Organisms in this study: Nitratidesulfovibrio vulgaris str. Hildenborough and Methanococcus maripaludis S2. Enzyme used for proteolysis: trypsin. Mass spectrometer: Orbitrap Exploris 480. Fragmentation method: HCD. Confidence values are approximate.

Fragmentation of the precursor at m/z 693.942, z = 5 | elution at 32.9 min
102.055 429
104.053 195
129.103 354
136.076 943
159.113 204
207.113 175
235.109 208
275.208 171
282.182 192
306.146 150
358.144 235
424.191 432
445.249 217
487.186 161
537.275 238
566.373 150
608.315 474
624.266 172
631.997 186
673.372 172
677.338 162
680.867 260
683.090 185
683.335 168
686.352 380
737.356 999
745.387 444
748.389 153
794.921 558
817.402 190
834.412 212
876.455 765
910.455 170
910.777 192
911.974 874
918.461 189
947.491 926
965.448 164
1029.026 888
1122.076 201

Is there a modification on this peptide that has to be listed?
Yes, the peptide is modified: oxidation on M3.

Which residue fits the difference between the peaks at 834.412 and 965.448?
The peaks are 131.036 apart, matching methionine (M) with residue mass 131.040.

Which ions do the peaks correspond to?
- imm(E), 102.055
- imm(M), 104.053
- y1-18, 129.103
- imm(Y), 136.076
- YA-28 internal, 207.113
- YA internal, 235.109
- y2, 275.208
- YAA internal, 306.146
- EPM internal, 358.144
- b3, 424.191
- EPME internal, 487.186
- b4, 537.275
- y4, 566.373
- b5, 608.315
- y16^3, 631.997
- y11^2, 680.867
- y17^3, 686.352
- b6, 737.356
- y12^2, 745.387
- y19^3, 748.389
- y13^2, 794.921
- b7, 834.412
- y14^2, 876.455
- y23^3, 910.455
- y15^2, 911.974
- y16^2, 947.491
- b8, 965.448
- y17^2, 1029.026
- y19^2, 1122.076

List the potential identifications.
LYM[+15.9949]IAEPMEESVYAAYVEGKLHDEDYKKK
Estimated confidence: firm, 99%
Could also be: none found

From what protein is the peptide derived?
Elongation factor 2 (fusA, Q6LXI2, Methanococcus maripaludis), residues 491 to 519.